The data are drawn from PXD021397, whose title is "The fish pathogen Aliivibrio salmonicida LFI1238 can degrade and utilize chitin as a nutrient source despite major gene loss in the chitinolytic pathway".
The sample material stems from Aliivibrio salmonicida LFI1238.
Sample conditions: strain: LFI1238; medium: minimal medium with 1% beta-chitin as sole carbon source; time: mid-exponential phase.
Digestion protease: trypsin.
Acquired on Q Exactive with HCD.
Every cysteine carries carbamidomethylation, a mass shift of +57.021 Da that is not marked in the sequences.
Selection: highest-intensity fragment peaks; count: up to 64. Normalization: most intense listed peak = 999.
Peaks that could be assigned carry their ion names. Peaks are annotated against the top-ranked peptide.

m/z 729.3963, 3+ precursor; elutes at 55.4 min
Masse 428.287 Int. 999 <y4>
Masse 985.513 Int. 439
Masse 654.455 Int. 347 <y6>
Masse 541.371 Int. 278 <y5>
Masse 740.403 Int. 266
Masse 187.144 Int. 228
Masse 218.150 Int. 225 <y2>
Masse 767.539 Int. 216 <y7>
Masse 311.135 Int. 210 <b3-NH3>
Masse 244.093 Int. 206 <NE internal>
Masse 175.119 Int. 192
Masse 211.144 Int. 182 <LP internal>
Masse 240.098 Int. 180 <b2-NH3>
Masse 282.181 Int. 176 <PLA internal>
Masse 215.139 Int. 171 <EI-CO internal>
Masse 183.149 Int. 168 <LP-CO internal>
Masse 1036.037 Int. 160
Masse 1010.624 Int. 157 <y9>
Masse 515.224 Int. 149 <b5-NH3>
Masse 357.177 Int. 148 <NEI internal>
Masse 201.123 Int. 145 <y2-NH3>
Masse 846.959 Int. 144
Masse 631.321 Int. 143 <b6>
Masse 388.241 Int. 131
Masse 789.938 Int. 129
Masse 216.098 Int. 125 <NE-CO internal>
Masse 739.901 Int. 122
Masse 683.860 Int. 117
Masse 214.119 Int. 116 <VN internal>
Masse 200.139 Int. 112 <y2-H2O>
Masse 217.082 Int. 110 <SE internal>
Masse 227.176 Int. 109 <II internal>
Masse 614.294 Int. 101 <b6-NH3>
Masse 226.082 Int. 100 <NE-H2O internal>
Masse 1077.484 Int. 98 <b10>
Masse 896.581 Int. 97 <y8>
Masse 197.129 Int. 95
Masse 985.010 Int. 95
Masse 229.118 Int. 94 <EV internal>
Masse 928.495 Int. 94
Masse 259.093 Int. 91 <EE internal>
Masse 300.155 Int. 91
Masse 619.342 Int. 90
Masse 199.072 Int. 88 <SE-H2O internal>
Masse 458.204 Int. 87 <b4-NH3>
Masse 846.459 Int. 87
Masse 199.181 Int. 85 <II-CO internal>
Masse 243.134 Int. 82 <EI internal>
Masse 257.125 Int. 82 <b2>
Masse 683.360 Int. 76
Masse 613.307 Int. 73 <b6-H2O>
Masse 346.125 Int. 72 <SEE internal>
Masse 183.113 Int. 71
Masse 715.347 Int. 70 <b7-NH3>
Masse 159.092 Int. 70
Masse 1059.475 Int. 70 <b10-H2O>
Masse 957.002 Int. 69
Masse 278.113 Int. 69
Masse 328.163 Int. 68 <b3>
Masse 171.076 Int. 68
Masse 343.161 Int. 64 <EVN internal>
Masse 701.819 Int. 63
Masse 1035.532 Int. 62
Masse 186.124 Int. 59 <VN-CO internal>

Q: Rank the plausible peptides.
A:
#1 QQAFGVTSEEVNEIILPLAK: 0.99

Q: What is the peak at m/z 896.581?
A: m/z 896.581: y8, the last 8 residues (EIILPLAK), charge 1+.

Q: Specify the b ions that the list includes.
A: b2, b3, b6 and b10.

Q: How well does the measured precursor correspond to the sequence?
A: Theoretical m/z = 729.3950, thus error = +1.8 ppm.

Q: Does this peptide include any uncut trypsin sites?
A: It has none.